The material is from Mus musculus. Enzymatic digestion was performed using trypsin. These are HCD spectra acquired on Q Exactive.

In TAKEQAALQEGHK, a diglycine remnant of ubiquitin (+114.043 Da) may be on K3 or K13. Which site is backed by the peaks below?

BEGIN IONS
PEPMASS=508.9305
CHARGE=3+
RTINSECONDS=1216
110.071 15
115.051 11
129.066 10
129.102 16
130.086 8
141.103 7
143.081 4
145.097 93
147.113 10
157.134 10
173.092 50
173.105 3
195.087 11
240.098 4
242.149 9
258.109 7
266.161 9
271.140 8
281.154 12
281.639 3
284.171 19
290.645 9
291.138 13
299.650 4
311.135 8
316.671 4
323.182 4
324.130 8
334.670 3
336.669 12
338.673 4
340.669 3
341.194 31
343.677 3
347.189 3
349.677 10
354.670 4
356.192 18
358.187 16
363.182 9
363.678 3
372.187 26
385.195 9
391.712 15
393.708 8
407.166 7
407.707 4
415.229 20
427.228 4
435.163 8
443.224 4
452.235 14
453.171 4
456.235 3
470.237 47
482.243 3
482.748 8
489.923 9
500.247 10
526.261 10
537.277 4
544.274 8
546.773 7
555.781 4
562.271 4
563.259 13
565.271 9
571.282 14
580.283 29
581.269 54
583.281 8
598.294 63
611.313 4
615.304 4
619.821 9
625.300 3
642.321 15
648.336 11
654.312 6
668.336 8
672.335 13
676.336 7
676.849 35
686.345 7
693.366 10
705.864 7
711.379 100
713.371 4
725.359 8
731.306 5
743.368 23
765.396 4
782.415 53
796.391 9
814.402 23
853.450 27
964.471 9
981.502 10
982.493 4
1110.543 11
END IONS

Placement on K3 fits y5+ at 598.294, y6+ at 711.379 and y7+ at 782.415; placement on K13 does not. TAK(gg)EQAALQEGHK, modified at K3.

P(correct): 0.99
Fragment assignments: y1+ 147.113 | y2+ 284.171 | y3+ 341.194 | y4+ 470.237 | y5+ 598.294 | y5++ 299.650 | y6+ 711.379 | y6++ 356.192 | y7+ 782.415 | y7++ 391.712 | y8+ 853.450 | y8++ 427.228 | y9+ 981.502 | y10+ 1110.543 | y10++ 555.781 | y11++ 676.849 | b2+ 173.092 | b3+ 415.229 | b4+ 544.274 | b5+ 672.335 | b5++ 336.669 | b6+ 743.368 | b6++ 372.187 | b7+ 814.402 | b7++ 407.707 | y1-H2O+ 129.102 | y1-NH3+ 130.086 | y2-H2O+ 266.161 | y3-H2O+ 323.182 | y5-H2O+ 580.283 | y5-NH3+ 581.269 | y5-H2O++ 290.645 | y5-NH3++ 291.138 | y6-H2O+ 693.366 | y6-H2O++ 347.189 | y7-NH3+ 765.396 | y9-NH3++ 482.748 | y10-H2O++ 546.773 | y11-NH3++ 668.336 | b4-H2O+ 526.261 | b6-H2O+ 725.359 | b6-H2O++ 363.182 | b6-NH3++ 363.678 | b7-H2O+ 796.391 | a2+ 145.097 | AA internal 143.081 | GH internal 195.087 | EQ-H2O internal 240.098 | LQ internal 242.149 | EQ internal 258.109 | QAA internal 271.140 | EGH internal 324.130 | AK(gg)E internal 443.224 | K(gg)EQ internal 500.247 | AK(gg)EQ internal 571.282 | imm. H 110.071